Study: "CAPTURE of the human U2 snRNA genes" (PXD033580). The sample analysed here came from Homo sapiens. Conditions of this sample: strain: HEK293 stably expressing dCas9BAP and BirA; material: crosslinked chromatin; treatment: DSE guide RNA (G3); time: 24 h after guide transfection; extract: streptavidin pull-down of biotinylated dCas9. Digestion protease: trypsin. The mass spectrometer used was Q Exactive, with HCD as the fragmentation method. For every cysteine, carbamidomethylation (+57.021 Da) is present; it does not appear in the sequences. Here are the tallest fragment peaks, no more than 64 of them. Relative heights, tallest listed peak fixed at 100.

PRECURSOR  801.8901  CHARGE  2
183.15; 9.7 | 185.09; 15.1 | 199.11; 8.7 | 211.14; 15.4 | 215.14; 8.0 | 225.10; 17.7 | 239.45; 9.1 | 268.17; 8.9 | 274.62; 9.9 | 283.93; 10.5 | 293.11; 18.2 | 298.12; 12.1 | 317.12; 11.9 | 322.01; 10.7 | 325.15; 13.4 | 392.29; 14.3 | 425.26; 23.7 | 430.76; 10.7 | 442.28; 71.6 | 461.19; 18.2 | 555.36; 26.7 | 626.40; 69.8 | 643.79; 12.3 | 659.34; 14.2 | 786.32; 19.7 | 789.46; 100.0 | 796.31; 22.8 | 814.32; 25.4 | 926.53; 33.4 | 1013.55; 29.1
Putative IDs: {"(-17.03)-QWYESHYALPLGR": 0.99}
Mods: cyclisation to pyroglutamate on the N-terminus; Chemical formula: C76H103N19O20; Precursor mass error: +1.9 ppm; Matched intensity: 78%; Protein: Small ribosomal subunit protein eS8 (RPS8, P62241); Position in protein: 111-123; Observed mass: 1601.766 Da
Marked peaks:
183.15,internal LP-CO
211.14,internal LP
225.10,internal SH
268.17,internal PLG
293.11,internal YE
298.12,b2
425.26,y4-NH3
442.28,y4
461.19,b3
555.36,y5
626.40,y6
786.32,a6
789.46,y7
796.31,b6-H2O
814.32,b6
926.53,y8
1013.55,y9